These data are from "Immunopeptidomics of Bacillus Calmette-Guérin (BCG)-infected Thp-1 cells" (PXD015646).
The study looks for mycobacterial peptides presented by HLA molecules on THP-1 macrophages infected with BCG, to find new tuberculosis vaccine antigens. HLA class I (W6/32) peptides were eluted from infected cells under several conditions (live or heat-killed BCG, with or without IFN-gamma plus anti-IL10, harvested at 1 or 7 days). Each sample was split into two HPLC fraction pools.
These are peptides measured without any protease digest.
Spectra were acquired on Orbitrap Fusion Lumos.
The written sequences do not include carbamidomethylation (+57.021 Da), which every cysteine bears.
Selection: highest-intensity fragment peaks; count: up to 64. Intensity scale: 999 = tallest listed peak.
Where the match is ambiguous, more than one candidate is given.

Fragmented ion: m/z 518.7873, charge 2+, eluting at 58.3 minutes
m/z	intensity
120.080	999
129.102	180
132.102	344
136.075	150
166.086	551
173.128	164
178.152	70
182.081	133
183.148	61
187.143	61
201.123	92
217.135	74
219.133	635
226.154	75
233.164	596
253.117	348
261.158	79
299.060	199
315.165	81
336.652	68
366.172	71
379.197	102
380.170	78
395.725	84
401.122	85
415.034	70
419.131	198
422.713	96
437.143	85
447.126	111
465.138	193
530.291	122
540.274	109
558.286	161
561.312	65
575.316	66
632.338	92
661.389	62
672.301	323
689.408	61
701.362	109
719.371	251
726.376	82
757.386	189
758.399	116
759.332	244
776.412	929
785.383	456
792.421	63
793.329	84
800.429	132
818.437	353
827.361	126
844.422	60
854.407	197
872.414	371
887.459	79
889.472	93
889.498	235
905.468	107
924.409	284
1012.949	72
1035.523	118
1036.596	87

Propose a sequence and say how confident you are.
* FLDKAGSVSL (prob. 99%)

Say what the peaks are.
132.102 y1, 219.133 y2, 661.389 y7, 776.412 y8, 889.498 y9, 261.158 b2, 575.316 b5, 632.338 b6, 719.371 b7, 818.437 b8, 905.468 b9, 201.123 y2-H2O, 758.399 y8-H2O, 558.286 b5-NH3, 701.362 b7-H2O, 800.429 b8-H2O, 887.459 b9-H2O, 233.164 a2, 315.165 int DKA, 120.080 immonium F